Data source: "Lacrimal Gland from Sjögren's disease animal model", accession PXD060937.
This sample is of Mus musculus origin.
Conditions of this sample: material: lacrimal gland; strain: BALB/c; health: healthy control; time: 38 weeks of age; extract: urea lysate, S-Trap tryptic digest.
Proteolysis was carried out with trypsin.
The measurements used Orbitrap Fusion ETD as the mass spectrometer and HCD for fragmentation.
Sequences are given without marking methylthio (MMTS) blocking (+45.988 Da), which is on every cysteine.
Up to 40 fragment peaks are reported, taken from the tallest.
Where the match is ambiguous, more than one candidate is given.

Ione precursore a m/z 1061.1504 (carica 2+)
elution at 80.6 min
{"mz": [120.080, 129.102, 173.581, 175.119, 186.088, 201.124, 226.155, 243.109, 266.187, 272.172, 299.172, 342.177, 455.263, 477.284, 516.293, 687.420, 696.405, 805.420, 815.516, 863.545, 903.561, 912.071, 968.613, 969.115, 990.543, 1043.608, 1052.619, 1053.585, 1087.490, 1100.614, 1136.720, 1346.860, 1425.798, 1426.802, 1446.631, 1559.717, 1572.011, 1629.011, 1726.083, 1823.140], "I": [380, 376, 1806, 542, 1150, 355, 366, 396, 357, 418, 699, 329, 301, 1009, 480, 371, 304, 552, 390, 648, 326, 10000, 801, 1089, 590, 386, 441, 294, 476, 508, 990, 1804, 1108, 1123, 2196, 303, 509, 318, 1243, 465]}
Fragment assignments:
y1: 175.119
b2: 186.088
internal-PK: 226.155
b3: 299.172
internal-PPGPK: 477.284
y16 2+: 863.545
y17-NH3 2+: 903.561
y17 2+: 912.071
y18 2+: 968.613
y18 2+ iso1: 969.115
y10: 1136.720
y12: 1346.860
y14: 1572.011
y15: 1629.011
y16: 1726.083
y17: 1823.140
Best match: GQLPPGPKPLPILGNLLQLR
Confidence in the match: 0.90
Runners-up: none in contention
Mods: none; Molecular formula: C99H169N27O24; Calculated monoisotopic mass: 2120.2834 Da; Intensity explained: 61%; Order not fixed by the main ion series: G1-Q2, P7-K8, P9-L10, P11-L19